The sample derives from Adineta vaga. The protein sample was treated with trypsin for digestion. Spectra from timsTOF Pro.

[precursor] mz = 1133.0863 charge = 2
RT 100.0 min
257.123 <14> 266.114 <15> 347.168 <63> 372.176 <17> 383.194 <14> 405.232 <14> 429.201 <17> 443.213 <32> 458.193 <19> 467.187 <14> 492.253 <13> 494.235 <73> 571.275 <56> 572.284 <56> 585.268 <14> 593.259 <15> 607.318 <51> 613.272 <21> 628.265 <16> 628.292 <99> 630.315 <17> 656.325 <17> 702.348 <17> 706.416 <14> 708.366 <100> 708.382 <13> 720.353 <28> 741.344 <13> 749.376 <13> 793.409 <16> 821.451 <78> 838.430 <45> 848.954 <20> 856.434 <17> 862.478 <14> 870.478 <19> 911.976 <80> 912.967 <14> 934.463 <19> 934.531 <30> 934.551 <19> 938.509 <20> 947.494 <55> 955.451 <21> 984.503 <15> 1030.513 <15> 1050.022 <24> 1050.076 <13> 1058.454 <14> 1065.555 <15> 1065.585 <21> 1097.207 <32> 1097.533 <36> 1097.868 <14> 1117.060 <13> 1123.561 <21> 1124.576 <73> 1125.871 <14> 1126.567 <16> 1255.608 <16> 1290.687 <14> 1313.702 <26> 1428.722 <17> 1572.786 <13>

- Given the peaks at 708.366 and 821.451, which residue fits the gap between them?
  The distance between the peaks is 113.085, which fits the residue mass of leucine or isoleucine (L/I), 113.084.

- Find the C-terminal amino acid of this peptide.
  Residue: arginine (R).

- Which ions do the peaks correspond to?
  {"347.168": "y3 +GDR", "494.235": "y4 +F", "607.318": "y5 +L", "708.366": "y6 +T", "821.451": "y7 +L", "934.531": "y8 +L", "1065.585": "y9 +M", "1313.702": "y11 +FT", "911.976": "y16 2+", "947.494": "y17 2+ +A", "372.176": "b3 +LEE", "443.213": "b4 +A", "571.275": "b5 +Q", "628.292": "b6 +G", "838.430": "b8 +PI", "934.463": "b9-H2O", "1124.576": "prec-NH3 2+", "257.123": "internal-AQG"}

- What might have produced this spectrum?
  LEEAQGPINFTMLLTLFGDR (confidence 99%)

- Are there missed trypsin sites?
  No, none.